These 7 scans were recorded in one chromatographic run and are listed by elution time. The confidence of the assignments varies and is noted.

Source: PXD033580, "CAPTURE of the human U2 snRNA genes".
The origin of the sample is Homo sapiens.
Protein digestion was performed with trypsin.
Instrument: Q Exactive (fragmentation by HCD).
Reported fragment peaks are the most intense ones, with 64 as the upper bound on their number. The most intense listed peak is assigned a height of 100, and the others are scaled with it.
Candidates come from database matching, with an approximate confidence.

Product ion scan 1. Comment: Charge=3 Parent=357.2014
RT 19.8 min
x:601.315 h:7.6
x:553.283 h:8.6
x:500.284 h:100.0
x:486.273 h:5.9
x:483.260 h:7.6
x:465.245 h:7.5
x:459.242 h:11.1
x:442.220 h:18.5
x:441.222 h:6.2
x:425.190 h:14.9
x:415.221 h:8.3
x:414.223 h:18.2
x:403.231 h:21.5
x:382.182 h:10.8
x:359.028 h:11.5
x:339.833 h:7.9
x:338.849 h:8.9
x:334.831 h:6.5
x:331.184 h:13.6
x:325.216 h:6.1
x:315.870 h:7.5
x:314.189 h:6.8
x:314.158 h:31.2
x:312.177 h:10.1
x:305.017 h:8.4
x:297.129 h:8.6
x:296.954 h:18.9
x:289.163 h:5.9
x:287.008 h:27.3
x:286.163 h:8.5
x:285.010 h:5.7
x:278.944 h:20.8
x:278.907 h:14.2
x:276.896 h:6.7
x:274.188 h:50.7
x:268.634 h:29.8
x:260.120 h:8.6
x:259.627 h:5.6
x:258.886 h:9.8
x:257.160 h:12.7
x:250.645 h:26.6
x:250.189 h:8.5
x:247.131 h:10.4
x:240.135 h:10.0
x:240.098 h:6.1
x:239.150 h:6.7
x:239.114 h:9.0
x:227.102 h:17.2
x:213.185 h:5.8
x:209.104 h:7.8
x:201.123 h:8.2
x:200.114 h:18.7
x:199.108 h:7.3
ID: (carb)-RNQKPEVR
Estimated confidence: strong, 90%
Matched intensity: 50%; Backbone bonds with an ion: 6 of 7; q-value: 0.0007; Source protein: Large ribosomal subunit protein eL24 (RPL24, P83731); Taxon: Homo sapiens; Residues whose order the peaks leave open: V7-R8
Assigned peaks:
x:601.315 h:7.6 ion:?
x:553.283 h:8.6 ion:b4-NH3
x:500.284 h:100.0 ion:y4
x:486.273 h:5.9 ion:?
x:483.260 h:7.6 ion:y4-NH3
x:465.245 h:7.5 ion:?
x:459.242 h:11.1 ion:?
x:442.220 h:18.5 ion:b3
x:441.222 h:6.2 ion:?
x:425.190 h:14.9 ion:b3-NH3
x:415.221 h:8.3 ion:?
x:414.223 h:18.2 ion:a3
x:403.231 h:21.5 ion:y3
x:382.182 h:10.8 ion:?
x:359.028 h:11.5 ion:?
x:339.833 h:7.9 ion:?
x:338.849 h:8.9 ion:?
x:334.831 h:6.5 ion:?
x:331.184 h:13.6 ion:?
x:325.216 h:6.1 ion:?
x:315.870 h:7.5 ion:?
x:314.189 h:6.8 ion:?
x:314.158 h:31.2 ion:b2
x:312.177 h:10.1 ion:?
x:305.017 h:8.4 ion:?
x:297.129 h:8.6 ion:b2-NH3
x:296.954 h:18.9 ion:?
x:289.163 h:5.9 ion:?
x:287.008 h:27.3 ion:?
x:286.163 h:8.5 ion:a2
x:285.010 h:5.7 ion:?
x:278.944 h:20.8 ion:?
x:278.907 h:14.2 ion:?
x:276.896 h:6.7 ion:?
x:274.188 h:50.7 ion:y2
x:268.634 h:29.8 ion:?
x:260.120 h:8.6 ion:?
x:259.627 h:5.6 ion:?
x:258.886 h:9.8 ion:?
x:257.160 h:12.7 ion:y2-NH3
x:250.645 h:26.6 ion:y4²⁺
x:250.189 h:8.5 ion:?
x:247.131 h:10.4 ion:?
x:240.135 h:10.0 ion:?
x:240.098 h:6.1 ion:?
x:239.150 h:6.7 ion:?
x:239.114 h:9.0 ion:?
x:227.102 h:17.2 ion:PE internal
x:213.185 h:5.8 ion:?
x:209.104 h:7.8 ion:?
x:201.123 h:8.2 ion:?
x:200.114 h:18.7 ion:b1
x:199.108 h:7.3 ion:PE-CO internal

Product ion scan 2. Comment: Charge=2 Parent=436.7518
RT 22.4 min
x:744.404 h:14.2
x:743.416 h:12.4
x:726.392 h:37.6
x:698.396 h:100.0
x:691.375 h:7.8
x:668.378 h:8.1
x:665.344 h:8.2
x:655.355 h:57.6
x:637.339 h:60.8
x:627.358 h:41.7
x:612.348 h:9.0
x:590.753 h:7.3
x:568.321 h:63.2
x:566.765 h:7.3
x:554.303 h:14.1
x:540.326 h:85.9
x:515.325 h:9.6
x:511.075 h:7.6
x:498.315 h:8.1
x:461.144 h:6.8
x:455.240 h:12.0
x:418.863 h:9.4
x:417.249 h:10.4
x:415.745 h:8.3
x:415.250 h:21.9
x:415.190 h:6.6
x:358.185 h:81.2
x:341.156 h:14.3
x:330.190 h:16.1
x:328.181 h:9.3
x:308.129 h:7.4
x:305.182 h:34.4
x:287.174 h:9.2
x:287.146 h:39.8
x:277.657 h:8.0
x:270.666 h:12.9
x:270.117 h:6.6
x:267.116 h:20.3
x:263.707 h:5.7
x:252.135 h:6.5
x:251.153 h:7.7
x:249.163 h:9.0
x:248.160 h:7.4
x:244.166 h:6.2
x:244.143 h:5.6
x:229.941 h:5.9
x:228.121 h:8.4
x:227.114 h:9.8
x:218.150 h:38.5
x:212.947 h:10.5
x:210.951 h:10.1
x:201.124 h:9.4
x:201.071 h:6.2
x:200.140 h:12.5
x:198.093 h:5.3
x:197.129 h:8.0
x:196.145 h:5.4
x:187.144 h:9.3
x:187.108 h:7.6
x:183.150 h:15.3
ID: (carb)-SRAPISAK
Estimated confidence: strong, 85%
Other possibilities: anything else - very weak, 15%
Matched intensity: 68%; Backbone bonds with an ion: 6 of 7; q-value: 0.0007; Residues whose order the peaks leave open: S1-R2
Assigned peaks:
x:744.404 h:14.2 ion:?
x:743.416 h:12.4 ion:?
x:726.392 h:37.6 ion:b7
x:698.396 h:100.0 ion:a7
x:691.375 h:7.8 ion:?
x:668.378 h:8.1 ion:?
x:665.344 h:8.2 ion:?
x:655.355 h:57.6 ion:b6
x:637.339 h:60.8 ion:b6-H2O
x:627.358 h:41.7 ion:a6
x:612.348 h:9.0 ion:?
x:590.753 h:7.3 ion:?
x:568.321 h:63.2 ion:b5
x:566.765 h:7.3 ion:?
x:554.303 h:14.1 ion:?
x:540.326 h:85.9 ion:a5
x:515.325 h:9.6 ion:y5
x:511.075 h:7.6 ion:?
x:498.315 h:8.1 ion:?
x:461.144 h:6.8 ion:?
x:455.240 h:12.0 ion:b4
x:418.863 h:9.4 ion:?
x:417.249 h:10.4 ion:?
x:415.745 h:8.3 ion:?
x:415.250 h:21.9 ion:?
x:415.190 h:6.6 ion:?
x:358.185 h:81.2 ion:b3
x:341.156 h:14.3 ion:b3-NH3
x:330.190 h:16.1 ion:a3
x:328.181 h:9.3 ion:b6²⁺
x:308.129 h:7.4 ion:?
x:305.182 h:34.4 ion:y3
x:287.174 h:9.2 ion:y3-H2O
x:287.146 h:39.8 ion:b2
x:277.657 h:8.0 ion:?
x:270.666 h:12.9 ion:?
x:270.117 h:6.6 ion:b2-NH3
x:267.116 h:20.3 ion:?
x:263.707 h:5.7 ion:?
x:252.135 h:6.5 ion:?
x:251.153 h:7.7 ion:?
x:249.163 h:9.0 ion:?
x:248.160 h:7.4 ion:?
x:244.166 h:6.2 ion:?
x:244.143 h:5.6 ion:?
x:229.941 h:5.9 ion:?
x:228.121 h:8.4 ion:b4²⁺
x:227.114 h:9.8 ion:?
x:218.150 h:38.5 ion:y2
x:212.947 h:10.5 ion:?
x:210.951 h:10.1 ion:?
x:201.124 h:9.4 ion:y2-NH3
x:201.071 h:6.2 ion:?
x:200.140 h:12.5 ion:y2-H2O
x:198.093 h:5.3 ion:?
x:197.129 h:8.0 ion:?
x:196.145 h:5.4 ion:?
x:187.144 h:9.3 ion:?
x:187.108 h:7.6 ion:?
x:183.150 h:15.3 ion:?

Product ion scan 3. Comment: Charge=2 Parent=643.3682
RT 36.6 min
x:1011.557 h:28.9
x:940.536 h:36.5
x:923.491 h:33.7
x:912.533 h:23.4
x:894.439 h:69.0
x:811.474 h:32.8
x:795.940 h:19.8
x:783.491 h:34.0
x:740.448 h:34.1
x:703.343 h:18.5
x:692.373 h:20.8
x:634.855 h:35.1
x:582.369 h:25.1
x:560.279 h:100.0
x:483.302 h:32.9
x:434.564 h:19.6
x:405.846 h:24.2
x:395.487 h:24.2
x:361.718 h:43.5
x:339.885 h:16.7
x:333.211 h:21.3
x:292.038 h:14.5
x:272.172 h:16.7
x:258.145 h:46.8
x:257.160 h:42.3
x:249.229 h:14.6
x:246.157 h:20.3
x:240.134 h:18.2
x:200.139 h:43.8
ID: (carb)-RIVAVTGAEAQK
Estimated confidence: very weak, 30%
Other possibilities: anything else - moderate, 70%
Assigned peaks:
x:1011.557 h:28.9 ion:b10
x:940.536 h:36.5 ion:?
x:923.491 h:33.7 ion:b9-NH3
x:912.533 h:23.4 ion:?
x:894.439 h:69.0 ion:?
x:811.474 h:32.8 ion:b8
x:795.940 h:19.8 ion:?
x:783.491 h:34.0 ion:?
x:740.448 h:34.1 ion:b7
x:703.343 h:18.5 ion:?
x:692.373 h:20.8 ion:?
x:634.855 h:35.1 ion:parent-NH3²⁺
x:582.369 h:25.1 ion:b5
x:560.279 h:100.0 ion:?
x:483.302 h:32.9 ion:b4
x:434.564 h:19.6 ion:?
x:405.846 h:24.2 ion:?
x:395.487 h:24.2 ion:?
x:361.718 h:43.5 ion:b7-H2O²⁺
x:339.885 h:16.7 ion:?
x:333.211 h:21.3 ion:b6-H2O²⁺
x:292.038 h:14.5 ion:?
x:272.172 h:16.7 ion:?
x:258.145 h:46.8 ion:y2-NH3
x:257.160 h:42.3 ion:y2-H2O
x:249.229 h:14.6 ion:?
x:246.157 h:20.3 ion:?
x:240.134 h:18.2 ion:?
x:200.139 h:43.8 ion:?

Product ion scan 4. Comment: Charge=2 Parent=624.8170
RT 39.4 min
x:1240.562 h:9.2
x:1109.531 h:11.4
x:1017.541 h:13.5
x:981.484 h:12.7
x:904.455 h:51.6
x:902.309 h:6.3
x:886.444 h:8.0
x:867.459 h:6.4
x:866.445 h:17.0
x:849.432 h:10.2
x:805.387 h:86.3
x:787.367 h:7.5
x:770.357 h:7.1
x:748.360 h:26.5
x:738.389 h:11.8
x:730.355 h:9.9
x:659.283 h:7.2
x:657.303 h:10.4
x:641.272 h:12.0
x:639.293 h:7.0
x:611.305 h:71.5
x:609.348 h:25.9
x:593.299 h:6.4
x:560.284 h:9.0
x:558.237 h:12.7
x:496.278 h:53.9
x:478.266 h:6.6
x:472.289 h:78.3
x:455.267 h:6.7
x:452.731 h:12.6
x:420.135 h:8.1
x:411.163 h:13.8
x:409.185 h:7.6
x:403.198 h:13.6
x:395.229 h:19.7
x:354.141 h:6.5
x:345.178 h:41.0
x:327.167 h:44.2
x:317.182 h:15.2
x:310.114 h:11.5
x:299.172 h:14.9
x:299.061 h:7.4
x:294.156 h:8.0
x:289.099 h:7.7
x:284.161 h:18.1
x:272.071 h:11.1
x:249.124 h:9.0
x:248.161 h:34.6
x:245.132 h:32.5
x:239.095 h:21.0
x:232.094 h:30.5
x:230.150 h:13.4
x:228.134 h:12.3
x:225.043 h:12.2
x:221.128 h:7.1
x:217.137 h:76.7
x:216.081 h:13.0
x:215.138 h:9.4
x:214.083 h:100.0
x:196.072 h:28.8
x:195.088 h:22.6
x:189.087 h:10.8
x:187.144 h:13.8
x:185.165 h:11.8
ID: (carb)-STLVGHDTFTK
Estimated confidence: strong, 90%
Matched intensity: 58%; Backbone bonds with an ion: 8 of 10; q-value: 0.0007; Source protein: Streptavidin (P22629); Taxon: Streptomyces avidinii; Residues whose order the peaks leave open: S1-T2, T10-K11
Assigned peaks:
x:1240.562 h:9.2 ion:?
x:1109.531 h:11.4 ion:?
x:1017.541 h:13.5 ion:y9
x:981.484 h:12.7 ion:?
x:904.455 h:51.6 ion:y8
x:902.309 h:6.3 ion:?
x:886.444 h:8.0 ion:y8-H2O
x:867.459 h:6.4 ion:?
x:866.445 h:17.0 ion:?
x:849.432 h:10.2 ion:?
x:805.387 h:86.3 ion:y7
x:787.367 h:7.5 ion:?
x:770.357 h:7.1 ion:?
x:748.360 h:26.5 ion:y6
x:738.389 h:11.8 ion:?
x:730.355 h:9.9 ion:y6-H2O
x:659.283 h:7.2 ion:?
x:657.303 h:10.4 ion:?
x:641.272 h:12.0 ion:?
x:639.293 h:7.0 ion:?
x:611.305 h:71.5 ion:y5
x:609.348 h:25.9 ion:?
x:593.299 h:6.4 ion:y5-H2O
x:560.284 h:9.0 ion:?
x:558.237 h:12.7 ion:?
x:496.278 h:53.9 ion:y4
x:478.266 h:6.6 ion:y4-H2O
x:472.289 h:78.3 ion:?
x:455.267 h:6.7 ion:?
x:452.731 h:12.6 ion:y8²⁺
x:420.135 h:8.1 ion:?
x:411.163 h:13.8 ion:GHDT internal
x:409.185 h:7.6 ion:VGHD internal
x:403.198 h:13.6 ion:y7²⁺
x:395.229 h:19.7 ion:y3
x:354.141 h:6.5 ion:HDT internal
x:345.178 h:41.0 ion:b3
x:327.167 h:44.2 ion:b3-H2O
x:317.182 h:15.2 ion:a3
x:310.114 h:11.5 ion:GHD internal
x:299.172 h:14.9 ion:?
x:299.061 h:7.4 ion:?
x:294.156 h:8.0 ion:VGH internal
x:289.099 h:7.7 ion:?
x:284.161 h:18.1 ion:?
x:272.071 h:11.1 ion:?
x:249.124 h:9.0 ion:TF internal
x:248.161 h:34.6 ion:y2
x:245.132 h:32.5 ion:?
x:239.095 h:21.0 ion:?
x:232.094 h:30.5 ion:b2
x:230.150 h:13.4 ion:y2-H2O
x:228.134 h:12.3 ion:?
x:225.043 h:12.2 ion:?
x:221.128 h:7.1 ion:TF-CO internal
x:217.137 h:76.7 ion:?
x:216.081 h:13.0 ion:?
x:215.138 h:9.4 ion:TL internal
x:214.083 h:100.0 ion:b2-H2O
x:196.072 h:28.8 ion:?
x:195.088 h:22.6 ion:GH internal
x:189.087 h:10.8 ion:?
x:187.144 h:13.8 ion:TL-CO internal
x:185.165 h:11.8 ion:?

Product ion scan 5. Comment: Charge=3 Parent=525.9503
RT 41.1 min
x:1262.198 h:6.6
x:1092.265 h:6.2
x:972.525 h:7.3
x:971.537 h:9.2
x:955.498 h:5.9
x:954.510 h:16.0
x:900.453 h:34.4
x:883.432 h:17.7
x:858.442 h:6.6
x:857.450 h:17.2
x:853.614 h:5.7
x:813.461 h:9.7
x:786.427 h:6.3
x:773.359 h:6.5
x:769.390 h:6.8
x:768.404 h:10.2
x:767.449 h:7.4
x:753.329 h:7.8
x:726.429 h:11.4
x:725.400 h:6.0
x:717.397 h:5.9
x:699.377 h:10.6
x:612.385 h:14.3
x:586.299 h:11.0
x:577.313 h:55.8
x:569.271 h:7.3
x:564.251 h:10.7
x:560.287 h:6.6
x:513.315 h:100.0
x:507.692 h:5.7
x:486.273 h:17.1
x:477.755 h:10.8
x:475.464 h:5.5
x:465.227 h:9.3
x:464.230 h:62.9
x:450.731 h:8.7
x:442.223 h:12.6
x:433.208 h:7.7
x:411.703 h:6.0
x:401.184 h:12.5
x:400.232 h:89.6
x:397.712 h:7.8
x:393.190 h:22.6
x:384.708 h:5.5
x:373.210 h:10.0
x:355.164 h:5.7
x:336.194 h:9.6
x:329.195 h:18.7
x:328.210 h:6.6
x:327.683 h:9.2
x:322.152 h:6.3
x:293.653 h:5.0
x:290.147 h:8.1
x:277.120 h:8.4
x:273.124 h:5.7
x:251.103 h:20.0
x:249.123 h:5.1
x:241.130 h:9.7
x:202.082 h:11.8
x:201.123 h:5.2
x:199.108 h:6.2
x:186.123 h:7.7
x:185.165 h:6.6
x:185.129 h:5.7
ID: (carb)-KREELSNVLAAM(ox)R
Estimated confidence: moderate, 70%
Other possibilities: anything else - very weak, 30%
Assigned peaks:
x:1262.198 h:6.6 ion:?
x:1092.265 h:6.2 ion:?
x:972.525 h:7.3 ion:y9-H2O
x:971.537 h:9.2 ion:?
x:955.498 h:5.9 ion:?
x:954.510 h:16.0 ion:?
x:900.453 h:34.4 ion:b7
x:883.432 h:17.7 ion:b7-NH3
x:858.442 h:6.6 ion:?
x:857.450 h:17.2 ion:?
x:853.614 h:5.7 ion:?
x:813.461 h:9.7 ion:y8-CH4SO
x:786.427 h:6.3 ion:?
x:773.359 h:6.5 ion:?
x:769.390 h:6.8 ion:b6-NH3
x:768.404 h:10.2 ion:b6-H2O
x:767.449 h:7.4 ion:?
x:753.329 h:7.8 ion:?
x:726.429 h:11.4 ion:y7-CH4SO
x:725.400 h:6.0 ion:?
x:717.397 h:5.9 ion:?
x:699.377 h:10.6 ion:b5
x:612.385 h:14.3 ion:y6-CH4SO
x:586.299 h:11.0 ion:b4
x:577.313 h:55.8 ion:y5
x:569.271 h:7.3 ion:b4-NH3
x:564.251 h:10.7 ion:?
x:560.287 h:6.6 ion:y10²⁺
x:513.315 h:100.0 ion:y5-CH4SO
x:507.692 h:5.7 ion:?
x:486.273 h:17.1 ion:?
x:477.755 h:10.8 ion:?
x:475.464 h:5.5 ion:?
x:465.227 h:9.3 ion:?
x:464.230 h:62.9 ion:y4
x:450.731 h:8.7 ion:b7²⁺
x:442.223 h:12.6 ion:b7-NH3²⁺
x:433.208 h:7.7 ion:?
x:411.703 h:6.0 ion:?
x:401.184 h:12.5 ion:?
x:400.232 h:89.6 ion:y4-CH4SO
x:397.712 h:7.8 ion:?
x:393.190 h:22.6 ion:y3
x:384.708 h:5.5 ion:b6-H2O²⁺
x:373.210 h:10.0 ion:?
x:355.164 h:5.7 ion:?
x:336.194 h:9.6 ion:?
x:329.195 h:18.7 ion:y3-CH4SO
x:328.210 h:6.6 ion:b2
x:327.683 h:9.2 ion:?
x:322.152 h:6.3 ion:y2
x:293.653 h:5.0 ion:b4²⁺
x:290.147 h:8.1 ion:?
x:277.120 h:8.4 ion:?
x:273.124 h:5.7 ion:?
x:251.103 h:20.0 ion:?
x:249.123 h:5.1 ion:?
x:241.130 h:9.7 ion:?
x:202.082 h:11.8 ion:?
x:201.123 h:5.2 ion:?
x:199.108 h:6.2 ion:?
x:186.123 h:7.7 ion:?
x:185.165 h:6.6 ion:?
x:185.129 h:5.7 ion:?

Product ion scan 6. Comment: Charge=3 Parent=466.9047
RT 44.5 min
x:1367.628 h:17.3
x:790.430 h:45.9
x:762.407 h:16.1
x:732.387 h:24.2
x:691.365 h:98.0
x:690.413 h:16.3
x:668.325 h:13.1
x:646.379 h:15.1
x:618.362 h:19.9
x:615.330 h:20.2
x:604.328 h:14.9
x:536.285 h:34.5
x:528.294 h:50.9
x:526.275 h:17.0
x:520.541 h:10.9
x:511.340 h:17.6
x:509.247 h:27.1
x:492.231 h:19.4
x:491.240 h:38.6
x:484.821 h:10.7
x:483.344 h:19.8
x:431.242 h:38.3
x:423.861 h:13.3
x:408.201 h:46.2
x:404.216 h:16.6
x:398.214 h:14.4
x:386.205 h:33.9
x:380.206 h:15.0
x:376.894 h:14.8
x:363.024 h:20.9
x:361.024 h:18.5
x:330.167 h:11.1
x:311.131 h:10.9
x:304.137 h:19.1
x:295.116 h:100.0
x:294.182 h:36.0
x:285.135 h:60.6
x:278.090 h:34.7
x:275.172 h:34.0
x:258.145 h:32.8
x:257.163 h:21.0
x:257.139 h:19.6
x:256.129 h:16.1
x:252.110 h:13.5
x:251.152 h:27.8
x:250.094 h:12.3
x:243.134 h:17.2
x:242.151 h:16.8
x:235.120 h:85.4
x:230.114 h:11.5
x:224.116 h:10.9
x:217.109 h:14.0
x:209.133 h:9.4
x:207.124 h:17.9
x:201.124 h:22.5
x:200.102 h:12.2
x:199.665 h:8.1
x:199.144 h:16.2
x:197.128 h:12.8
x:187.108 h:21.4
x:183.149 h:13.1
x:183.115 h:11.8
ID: (carb)-NHLTQFSPHFK
Estimated confidence: strong, 85%
Other possibilities: anything else - very weak, 15%
Matched intensity: 27%; Backbone bonds with an ion: 7 of 10; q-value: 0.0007; Source protein: Glycogen debranching enzyme (AGL, P35573); Taxon: Homo sapiens; Residues whose order the peaks leave open: N1-H2, Q5-F6, F10-K11
Assigned peaks:
x:1367.628 h:17.3 ion:?
x:790.430 h:45.9 ion:?
x:762.407 h:16.1 ion:?
x:732.387 h:24.2 ion:?
x:691.365 h:98.0 ion:?
x:690.413 h:16.3 ion:?
x:668.325 h:13.1 ion:?
x:646.379 h:15.1 ion:?
x:618.362 h:19.9 ion:?
x:615.330 h:20.2 ion:y5
x:604.328 h:14.9 ion:?
x:536.285 h:34.5 ion:?
x:528.294 h:50.9 ion:y4
x:526.275 h:17.0 ion:?
x:520.541 h:10.9 ion:?
x:511.340 h:17.6 ion:?
x:509.247 h:27.1 ion:b4
x:492.231 h:19.4 ion:?
x:491.240 h:38.6 ion:b4-H2O
x:484.821 h:10.7 ion:?
x:483.344 h:19.8 ion:?
x:431.242 h:38.3 ion:y3
x:423.861 h:13.3 ion:?
x:408.201 h:46.2 ion:b3
x:404.216 h:16.6 ion:?
x:398.214 h:14.4 ion:?
x:386.205 h:33.9 ion:?
x:380.206 h:15.0 ion:a3
x:376.894 h:14.8 ion:?
x:363.024 h:20.9 ion:?
x:361.024 h:18.5 ion:?
x:330.167 h:11.1 ion:?
x:311.131 h:10.9 ion:?
x:304.137 h:19.1 ion:?
x:295.116 h:100.0 ion:b2
x:294.182 h:36.0 ion:y2
x:285.135 h:60.6 ion:?
x:278.090 h:34.7 ion:b2-NH3
x:275.172 h:34.0 ion:?
x:258.145 h:32.8 ion:?
x:257.163 h:21.0 ion:?
x:257.139 h:19.6 ion:?
x:256.129 h:16.1 ion:?
x:252.110 h:13.5 ion:?
x:251.152 h:27.8 ion:?
x:250.094 h:12.3 ion:?
x:243.134 h:17.2 ion:?
x:242.151 h:16.8 ion:?
x:235.120 h:85.4 ion:?
x:230.114 h:11.5 ion:?
x:224.116 h:10.9 ion:?
x:217.109 h:14.0 ion:?
x:209.133 h:9.4 ion:?
x:207.124 h:17.9 ion:?
x:201.124 h:22.5 ion:?
x:200.102 h:12.2 ion:?
x:199.665 h:8.1 ion:?
x:199.144 h:16.2 ion:?
x:197.128 h:12.8 ion:?
x:187.108 h:21.4 ion:?
x:183.149 h:13.1 ion:?
x:183.115 h:11.8 ion:?

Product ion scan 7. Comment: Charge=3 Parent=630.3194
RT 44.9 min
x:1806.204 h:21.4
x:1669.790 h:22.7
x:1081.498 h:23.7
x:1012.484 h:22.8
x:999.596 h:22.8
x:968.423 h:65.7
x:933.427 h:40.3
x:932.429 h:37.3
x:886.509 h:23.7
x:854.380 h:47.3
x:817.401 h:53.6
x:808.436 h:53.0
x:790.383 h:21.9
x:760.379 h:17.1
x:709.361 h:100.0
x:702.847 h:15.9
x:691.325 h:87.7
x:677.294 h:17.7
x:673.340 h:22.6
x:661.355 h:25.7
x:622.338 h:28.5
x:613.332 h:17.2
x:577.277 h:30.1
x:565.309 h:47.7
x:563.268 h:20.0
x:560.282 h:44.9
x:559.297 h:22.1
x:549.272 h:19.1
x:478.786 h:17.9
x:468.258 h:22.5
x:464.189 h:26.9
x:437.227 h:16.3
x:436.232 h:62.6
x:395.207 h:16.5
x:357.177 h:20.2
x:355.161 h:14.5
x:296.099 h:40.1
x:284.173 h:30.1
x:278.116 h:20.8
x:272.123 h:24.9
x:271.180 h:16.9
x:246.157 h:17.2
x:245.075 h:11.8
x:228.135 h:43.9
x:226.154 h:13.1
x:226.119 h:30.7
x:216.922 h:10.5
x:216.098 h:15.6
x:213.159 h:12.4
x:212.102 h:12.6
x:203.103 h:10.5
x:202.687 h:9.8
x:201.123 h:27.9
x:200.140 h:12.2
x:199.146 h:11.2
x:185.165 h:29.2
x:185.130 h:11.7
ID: (carb)-DHPALNYNIVSGPPSHK
Estimated confidence: moderate, 80%
Other possibilities: anything else - very weak, 20%
Assigned peaks:
x:1806.204 h:21.4 ion:?
x:1669.790 h:22.7 ion:?
x:1081.498 h:23.7 ion:b9
x:1012.484 h:22.8 ion:?
x:999.596 h:22.8 ion:?
x:968.423 h:65.7 ion:b8
x:933.427 h:40.3 ion:?
x:932.429 h:37.3 ion:?
x:886.509 h:23.7 ion:?
x:854.380 h:47.3 ion:b7
x:817.401 h:53.6 ion:?
x:808.436 h:53.0 ion:y8
x:790.383 h:21.9 ion:?
x:760.379 h:17.1 ion:?
x:709.361 h:100.0 ion:y7
x:702.847 h:15.9 ion:?
x:691.325 h:87.7 ion:b6
x:677.294 h:17.7 ion:?
x:673.340 h:22.6 ion:?
x:661.355 h:25.7 ion:?
x:622.338 h:28.5 ion:y6
x:613.332 h:17.2 ion:?
x:577.277 h:30.1 ion:b5
x:565.309 h:47.7 ion:y5
x:563.268 h:20.0 ion:?
x:560.282 h:44.9 ion:?
x:559.297 h:22.1 ion:?
x:549.272 h:19.1 ion:?
x:478.786 h:17.9 ion:?
x:468.258 h:22.5 ion:y4
x:464.189 h:26.9 ion:b4
x:437.227 h:16.3 ion:?
x:436.232 h:62.6 ion:?
x:395.207 h:16.5 ion:?
x:357.177 h:20.2 ion:?
x:355.161 h:14.5 ion:?
x:296.099 h:40.1 ion:b2
x:284.173 h:30.1 ion:y2
x:278.116 h:20.8 ion:NY internal
x:272.123 h:24.9 ion:?
x:271.180 h:16.9 ion:?
x:246.157 h:17.2 ion:?
x:245.075 h:11.8 ion:?
x:228.135 h:43.9 ion:LN internal
x:226.154 h:13.1 ion:?
x:226.119 h:30.7 ion:y4-NH3²⁺
x:216.922 h:10.5 ion:?
x:216.098 h:15.6 ion:?
x:213.159 h:12.4 ion:IV internal
x:212.102 h:12.6 ion:?
x:203.103 h:10.5 ion:?
x:202.687 h:9.8 ion:?
x:201.123 h:27.9 ion:?
x:200.140 h:12.2 ion:LN-CO internal
x:199.146 h:11.2 ion:?
x:185.165 h:29.2 ion:IV-CO internal
x:185.130 h:11.7 ion:AL internal